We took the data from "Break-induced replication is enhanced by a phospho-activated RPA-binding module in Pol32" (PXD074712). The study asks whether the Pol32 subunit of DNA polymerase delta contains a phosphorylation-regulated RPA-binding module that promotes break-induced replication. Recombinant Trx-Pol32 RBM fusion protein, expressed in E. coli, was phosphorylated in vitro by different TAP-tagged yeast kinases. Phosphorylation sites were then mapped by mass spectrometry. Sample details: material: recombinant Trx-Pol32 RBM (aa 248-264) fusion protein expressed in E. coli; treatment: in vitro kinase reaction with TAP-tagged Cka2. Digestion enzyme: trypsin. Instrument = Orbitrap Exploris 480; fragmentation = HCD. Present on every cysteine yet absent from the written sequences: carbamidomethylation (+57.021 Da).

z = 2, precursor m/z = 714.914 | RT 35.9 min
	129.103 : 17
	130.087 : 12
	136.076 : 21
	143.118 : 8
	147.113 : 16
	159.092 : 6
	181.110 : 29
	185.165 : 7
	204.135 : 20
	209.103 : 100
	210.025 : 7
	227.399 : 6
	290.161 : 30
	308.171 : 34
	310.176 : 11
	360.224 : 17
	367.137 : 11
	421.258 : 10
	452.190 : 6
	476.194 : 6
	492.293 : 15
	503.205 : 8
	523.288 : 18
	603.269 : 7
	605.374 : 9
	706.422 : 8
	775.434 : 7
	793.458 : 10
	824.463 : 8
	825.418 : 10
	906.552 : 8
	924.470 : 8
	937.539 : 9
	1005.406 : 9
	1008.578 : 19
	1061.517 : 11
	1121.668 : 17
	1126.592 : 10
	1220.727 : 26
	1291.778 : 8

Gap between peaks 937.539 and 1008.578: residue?
The spacing comes out at 71.039. That corresponds to alanine (A), residue mass 71.037.

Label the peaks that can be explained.
* 147.113 = y1 +K
* 204.135 = y2 +G
* 360.224 = y4 +GV
* 523.288 = y5 +Y
* 824.463 = y8 +TSI
* 937.539 = y9 +L
* 1008.578 = y10 +A
* 1121.668 = y11 +I
* 1220.727 = y12 +V
* 1291.778 = y13 +A
* 209.103 = b2 +HA
* 308.171 = b3 +V
* 421.258 = b4 +I
* 492.293 = b5 +A
* 605.374 = b6 +L
* 706.422 = b7 +T
* 793.458 = b8 +S
* 906.552 = b9 +I
* 129.103 = y1-H2O
* 130.087 = y1-NH3
* 290.161 = b3-H2O
* 775.434 = b8-H2O
* 181.110 = a2
* 136.076 = immonium Y

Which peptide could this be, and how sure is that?
HAVIALTSIYGVGK
Confidence: secure
Next best: -